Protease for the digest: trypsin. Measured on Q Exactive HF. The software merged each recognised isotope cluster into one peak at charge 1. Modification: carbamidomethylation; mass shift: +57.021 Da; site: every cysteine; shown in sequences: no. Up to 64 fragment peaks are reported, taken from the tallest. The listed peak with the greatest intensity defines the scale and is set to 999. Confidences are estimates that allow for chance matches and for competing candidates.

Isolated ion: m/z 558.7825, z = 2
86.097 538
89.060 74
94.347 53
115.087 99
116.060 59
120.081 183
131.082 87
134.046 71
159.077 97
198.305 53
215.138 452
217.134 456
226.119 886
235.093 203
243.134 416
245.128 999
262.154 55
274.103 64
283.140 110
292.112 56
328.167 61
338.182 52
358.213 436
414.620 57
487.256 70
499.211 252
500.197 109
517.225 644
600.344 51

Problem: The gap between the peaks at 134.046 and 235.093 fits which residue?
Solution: A gap of 101.047 fits threonine (T), residue mass 101.048.

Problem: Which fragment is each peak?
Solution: 134.05 is y1 +D; 235.09 is y2 +T; 292.11 is y3 +G; 517.23 is y5 +PQ; 243.13 is b2 +IE; 487.26 is b4 +PF; 600.34 is b5 +L; 274.10 is y3-H2O; 499.21 is y5-H2O; 500.20 is y5-NH3; 215.14 is a2; 131.08 is internal GT-CO; 159.08 is internal GT; 217.13 is internal PF-CO; 226.12 is internal PQ; 245.13 is internal PF; 283.14 is internal PQG; 358.21 is internal PFL; 86.10 is imm L/I; 120.08 is imm F

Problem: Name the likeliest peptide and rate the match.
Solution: IEPFLPQGTD, very strong

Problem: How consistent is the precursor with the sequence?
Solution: The error is +0.5 ppm, given a calculated m/z of 558.7822.

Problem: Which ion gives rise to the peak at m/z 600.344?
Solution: The peak at m/z 600.344 is b5: the first 5 residues (IEPFL), charge 1+.